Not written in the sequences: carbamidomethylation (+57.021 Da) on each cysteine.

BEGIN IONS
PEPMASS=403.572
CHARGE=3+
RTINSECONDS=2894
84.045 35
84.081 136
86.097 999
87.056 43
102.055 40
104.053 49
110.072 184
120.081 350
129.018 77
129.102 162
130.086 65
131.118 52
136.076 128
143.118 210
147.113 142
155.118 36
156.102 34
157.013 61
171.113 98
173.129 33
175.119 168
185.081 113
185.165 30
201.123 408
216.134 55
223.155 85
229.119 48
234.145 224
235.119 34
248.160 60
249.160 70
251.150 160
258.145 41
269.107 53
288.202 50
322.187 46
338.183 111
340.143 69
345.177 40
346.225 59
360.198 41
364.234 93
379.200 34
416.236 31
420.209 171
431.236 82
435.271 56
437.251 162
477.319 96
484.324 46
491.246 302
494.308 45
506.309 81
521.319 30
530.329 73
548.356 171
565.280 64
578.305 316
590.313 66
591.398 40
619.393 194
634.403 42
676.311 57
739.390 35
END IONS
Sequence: HLILAAVAGESK (prob. 99%)
PTMs: none
Monoisotopic mass: 1207.6925 Da
Explained intensity: 53%
Bond coverage: 9 of 11
Protein: 14-3-3 protein epsilon (LOC127364314, A0A8C4E4C8)
Organism: Dicentrarchus labrax
Peaks accounted for: 84.05 immonium E-H2O, 84.08 immonium K-NH3, 86.10 immonium L/I, 102.06 immonium E, 110.07 immonium H, 129.10 y(1)-H2O, 130.09 y(1)-NH3, 143.12 internal AV-CO, 147.11 y(1), 171.11 internal AV, 216.13 y(2)-H2O, 223.16 a(2), 234.15 y(2), 251.15 b(2), 345.18 y(3)-H2O, 346.23 b(3)-H2O, 364.23 b(3), 420.21 y(4), 477.32 b(4), 491.25 y(5), 548.36 b(5), 590.31 y(6), 591.40 a(6), 619.39 b(6)

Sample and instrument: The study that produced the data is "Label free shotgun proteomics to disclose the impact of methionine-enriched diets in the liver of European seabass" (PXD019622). The origin of the sample is Dicentrarchus labrax. Conditions of this sample: material: liver; time: 85 days of feeding. Proteolysis: trypsin. The instrument in this experiment was Q Exactive.